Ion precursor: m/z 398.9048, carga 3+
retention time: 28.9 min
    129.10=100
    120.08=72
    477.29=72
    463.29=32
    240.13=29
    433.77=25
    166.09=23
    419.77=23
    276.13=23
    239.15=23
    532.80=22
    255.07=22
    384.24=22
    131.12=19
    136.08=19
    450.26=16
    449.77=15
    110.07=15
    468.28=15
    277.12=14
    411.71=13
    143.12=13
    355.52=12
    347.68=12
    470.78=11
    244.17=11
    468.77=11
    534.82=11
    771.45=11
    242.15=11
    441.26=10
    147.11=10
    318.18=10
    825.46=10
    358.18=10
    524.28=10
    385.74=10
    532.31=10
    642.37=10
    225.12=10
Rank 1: LQKKFQKQF (prob. 0.90)
Formula: C57H91N15O13 | Theoretical neutral mass: 1193.6921 Da | Error: +0.4 ppm | Explained intensity: 33% | Backbone bonds with an ion: 3 of 8 | Protein: Eukaryotic translation initiation factor 3 subunit D (EIF3D, O15371) | Protein positions: 136-144 | Taxon: Homo sapiens | Residues whose order the peaks leave open: L1-Q2, K4-Q8
Matched peaks:
    129.10=100 [unknown]
    120.08=72 [F immonium]
    477.29=72 [y7++]
    463.29=32 [unknown]
    240.13=29 [unknown]
    433.77=25 [unknown]
    166.09=23 [y1]
    419.77=23 [unknown]
    276.13=23 [y2-H2O]
    239.15=23 [unknown]
    532.80=22 [y8-NH3++]
    255.07=22 [unknown]
    384.24=22 [unknown]
    131.12=19 [unknown]
    136.08=19 [unknown]
    450.26=16 [unknown]
    449.77=15 [unknown]
    110.07=15 [unknown]
    468.28=15 [unknown]
    277.12=14 [y2-NH3]
    411.71=13 [unknown]
    143.12=13 [unknown]
    355.52=12 [unknown]
    347.68=12 [unknown]
    470.78=11 [unknown]
    244.17=11 [unknown]
    468.77=11 [y7-NH3++]
    534.82=11 [unknown]
    771.45=11 [unknown]
    242.15=11 [b2]
    441.26=10 [unknown]
    147.11=10 [unknown]
    318.18=10 [unknown]
    825.46=10 [y6]
    358.18=10 [unknown]
    524.28=10 [unknown]
    385.74=10 [unknown]
    532.31=10 [unknown]
    642.37=10 [unknown]
    225.12=10 [b2-NH3]

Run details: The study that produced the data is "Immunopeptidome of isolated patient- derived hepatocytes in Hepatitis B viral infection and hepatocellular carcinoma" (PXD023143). The sample was obtained from Homo sapiens. Conditions of this sample: extract: HLA-I bound peptides (immunoprecipitation). The peptides under study were measured in the absence of a protease digestion step. Note that the data were acquired on Orbitrap Fusion Lumos with HCD fragmentation.